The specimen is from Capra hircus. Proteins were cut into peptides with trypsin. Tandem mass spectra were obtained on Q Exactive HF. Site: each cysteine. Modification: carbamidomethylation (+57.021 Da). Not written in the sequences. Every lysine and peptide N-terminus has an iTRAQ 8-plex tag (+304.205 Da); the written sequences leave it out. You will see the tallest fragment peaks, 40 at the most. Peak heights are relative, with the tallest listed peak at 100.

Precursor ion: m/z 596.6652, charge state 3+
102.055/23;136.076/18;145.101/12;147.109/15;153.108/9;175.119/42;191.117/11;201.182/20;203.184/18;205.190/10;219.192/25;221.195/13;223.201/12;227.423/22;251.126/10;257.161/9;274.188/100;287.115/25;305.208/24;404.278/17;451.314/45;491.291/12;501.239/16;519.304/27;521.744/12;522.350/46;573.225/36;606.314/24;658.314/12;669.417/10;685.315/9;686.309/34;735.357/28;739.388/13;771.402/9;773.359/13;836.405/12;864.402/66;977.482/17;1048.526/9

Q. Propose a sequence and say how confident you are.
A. WDEELAAFAK
Assignment confidence: 99%

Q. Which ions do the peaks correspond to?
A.
451.314	y(1)
522.350	y(2)
669.417	y(3)
491.291	b(1)
606.314	b(2)
735.357	b(3)
864.402	b(4)
977.482	b(5)
1048.526	b(6)
836.405	a(4)
102.055	E immonium

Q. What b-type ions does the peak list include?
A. b1, b2, b3, b4, b5 and b6.

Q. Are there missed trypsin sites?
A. It has none.

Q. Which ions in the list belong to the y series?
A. y1, y2 and y3.

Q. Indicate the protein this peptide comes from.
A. Peptidase inhibitor 16 (A0A8C2S6Z2), residues 146 to 155 (not unique: other genes encoding it, 3).